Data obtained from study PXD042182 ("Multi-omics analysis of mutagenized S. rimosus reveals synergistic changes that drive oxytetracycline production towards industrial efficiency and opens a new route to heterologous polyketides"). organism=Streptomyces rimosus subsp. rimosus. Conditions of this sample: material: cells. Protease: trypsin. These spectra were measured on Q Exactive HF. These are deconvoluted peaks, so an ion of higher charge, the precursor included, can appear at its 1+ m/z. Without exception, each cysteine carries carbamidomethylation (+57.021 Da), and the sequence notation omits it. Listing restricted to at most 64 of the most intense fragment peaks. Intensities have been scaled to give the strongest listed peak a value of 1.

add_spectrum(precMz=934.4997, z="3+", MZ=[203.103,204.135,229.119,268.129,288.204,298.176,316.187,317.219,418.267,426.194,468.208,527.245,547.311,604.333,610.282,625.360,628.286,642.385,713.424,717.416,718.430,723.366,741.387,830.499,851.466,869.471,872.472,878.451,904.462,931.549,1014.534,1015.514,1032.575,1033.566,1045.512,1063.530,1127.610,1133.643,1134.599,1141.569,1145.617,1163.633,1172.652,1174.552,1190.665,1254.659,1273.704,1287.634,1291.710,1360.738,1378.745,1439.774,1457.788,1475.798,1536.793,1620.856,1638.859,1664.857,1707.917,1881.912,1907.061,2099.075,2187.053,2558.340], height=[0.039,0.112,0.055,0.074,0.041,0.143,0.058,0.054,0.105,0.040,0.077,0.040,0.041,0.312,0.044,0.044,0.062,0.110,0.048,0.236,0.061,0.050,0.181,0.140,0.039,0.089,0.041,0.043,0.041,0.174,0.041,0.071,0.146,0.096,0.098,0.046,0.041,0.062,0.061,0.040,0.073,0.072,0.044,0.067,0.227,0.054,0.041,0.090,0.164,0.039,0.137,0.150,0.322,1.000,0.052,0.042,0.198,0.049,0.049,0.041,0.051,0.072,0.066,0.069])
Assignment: TTLLNVASSYLYPSTGTTTILGETLGK - high
Calculated mass: 2800.4746 Da | Mass error: +1.0 ppm | Share of listed intensity explained: 64% | Backbone bonds with an ion: 18 of 26 | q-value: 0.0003
Fragment assignments: b2 203.103, y2 204.135, b3-H2O 298.176, b3 316.187, y3 317.219, y4 418.267, y5 547.311, y6 604.333, b6-NH3 625.360, b6 642.385, b7 713.424, y7 717.416, y8 830.499, b9-H2O 869.471, y9 931.549, y11 1133.643, b11-H2O 1145.617, b11 1163.633, y12-H2O 1172.652, y12 1190.665, y13-H2O 1273.704, y13 1291.710, y14-H2O 1360.738, y14 1378.745, y15-H2O 1457.788, y15 1475.798, y16-H2O 1620.856, y16 1638.859